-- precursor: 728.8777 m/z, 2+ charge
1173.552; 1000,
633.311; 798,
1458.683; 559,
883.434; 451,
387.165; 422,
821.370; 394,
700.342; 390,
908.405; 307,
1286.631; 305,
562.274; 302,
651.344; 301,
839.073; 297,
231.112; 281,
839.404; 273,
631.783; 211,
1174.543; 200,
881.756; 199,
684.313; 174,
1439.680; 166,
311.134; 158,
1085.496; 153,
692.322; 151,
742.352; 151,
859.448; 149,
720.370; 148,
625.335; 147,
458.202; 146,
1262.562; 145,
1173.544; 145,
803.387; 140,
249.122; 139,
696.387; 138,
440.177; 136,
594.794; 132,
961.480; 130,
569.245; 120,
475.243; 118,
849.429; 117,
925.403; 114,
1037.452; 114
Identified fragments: 961.480 [y9], 1173.552 [y11 +PD], 1286.631 [y12 +L], 720.370 [precursor-NH3(2+)]
Putative peptide: GLLPDNNTSADAIR
Confidence in the match: 60%

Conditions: In terms of species, the sample is from Caulobacter vibrioides NA1000. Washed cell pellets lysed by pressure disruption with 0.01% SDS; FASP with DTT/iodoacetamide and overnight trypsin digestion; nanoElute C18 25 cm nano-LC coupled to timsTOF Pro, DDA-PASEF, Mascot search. Conditions of this sample: strain: NA1000; material: whole cells. Peptides were generated by digestion with trypsin. Instrument for these spectra: timsTOF Pro.